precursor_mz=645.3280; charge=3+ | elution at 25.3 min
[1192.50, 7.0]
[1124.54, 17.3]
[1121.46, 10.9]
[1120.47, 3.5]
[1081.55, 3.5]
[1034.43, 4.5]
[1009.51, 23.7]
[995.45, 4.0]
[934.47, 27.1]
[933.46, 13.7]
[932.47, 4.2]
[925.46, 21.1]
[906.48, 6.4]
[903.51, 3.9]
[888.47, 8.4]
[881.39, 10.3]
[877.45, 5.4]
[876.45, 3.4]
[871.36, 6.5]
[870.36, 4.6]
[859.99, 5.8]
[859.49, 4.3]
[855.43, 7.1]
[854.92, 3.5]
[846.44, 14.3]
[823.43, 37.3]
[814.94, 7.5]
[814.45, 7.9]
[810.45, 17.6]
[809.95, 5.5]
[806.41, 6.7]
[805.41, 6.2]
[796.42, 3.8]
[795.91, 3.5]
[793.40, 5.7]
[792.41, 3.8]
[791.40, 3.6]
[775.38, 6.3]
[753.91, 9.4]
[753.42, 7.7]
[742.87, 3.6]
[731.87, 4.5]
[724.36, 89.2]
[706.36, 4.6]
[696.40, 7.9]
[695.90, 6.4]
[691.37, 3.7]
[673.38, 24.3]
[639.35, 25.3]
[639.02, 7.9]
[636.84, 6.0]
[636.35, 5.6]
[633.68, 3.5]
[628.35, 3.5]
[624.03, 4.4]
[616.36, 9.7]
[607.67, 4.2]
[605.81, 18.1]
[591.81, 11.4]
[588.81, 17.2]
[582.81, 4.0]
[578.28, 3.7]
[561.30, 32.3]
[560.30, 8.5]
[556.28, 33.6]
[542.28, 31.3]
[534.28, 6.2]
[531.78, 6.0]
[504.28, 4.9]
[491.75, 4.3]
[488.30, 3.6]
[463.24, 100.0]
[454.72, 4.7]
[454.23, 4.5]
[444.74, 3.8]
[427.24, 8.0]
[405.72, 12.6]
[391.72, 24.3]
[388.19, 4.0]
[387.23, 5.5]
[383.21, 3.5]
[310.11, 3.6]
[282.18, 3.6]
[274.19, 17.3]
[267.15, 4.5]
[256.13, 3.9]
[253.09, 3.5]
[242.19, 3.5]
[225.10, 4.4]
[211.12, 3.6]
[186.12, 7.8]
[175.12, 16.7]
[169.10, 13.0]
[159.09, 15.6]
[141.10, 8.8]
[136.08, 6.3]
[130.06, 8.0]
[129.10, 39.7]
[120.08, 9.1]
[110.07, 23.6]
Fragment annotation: {"y1": 175.12, "y2": 274.19, "y4": 504.28, "y5": 561.30, "y6": 724.36, "y7": 823.43, "y8": 1009.51, "y9": 1124.54, "b4": 488.30, "b5": 616.36, "b6": 673.38, "b7++": 405.72, "b8": 925.46, "b8++": 463.24, "b9++": 556.28, "b10++": 605.81, "y7-H2O": 805.41, "y7-NH3": 806.41, "b2-NH3": 211.12, "b7-NH3": 793.40, "b8-H2O++": 454.23, "b8-NH3++": 454.72, "int. HD-CO": 225.10, "int. HD": 253.09, "int. GHD": 310.11, "imm H": 110.07, "imm F": 120.08, "imm Y": 136.08, "imm W": 159.09}
Candidate: ARIFQGHDWVYGTEVR, probability 0.50; ARLFQGHDWVYGTEVR, probability 0.50
Mass alone cannot separate the I and L versions.
Measured neutral mass: 1932.962 Da

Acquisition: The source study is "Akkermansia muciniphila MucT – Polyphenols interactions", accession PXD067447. Taxonomy: Akkermansia muciniphila ATCC BAA-835. Sample conditions: strain: MucT (ATCC BAA-835); material: cells; medium: basal medium; treatment: vehicle control; time: 21 h. For digestion, trypsin was used. For these measurements the instrument was Orbitrap Exploris 480 and fragmentation was done by HCD.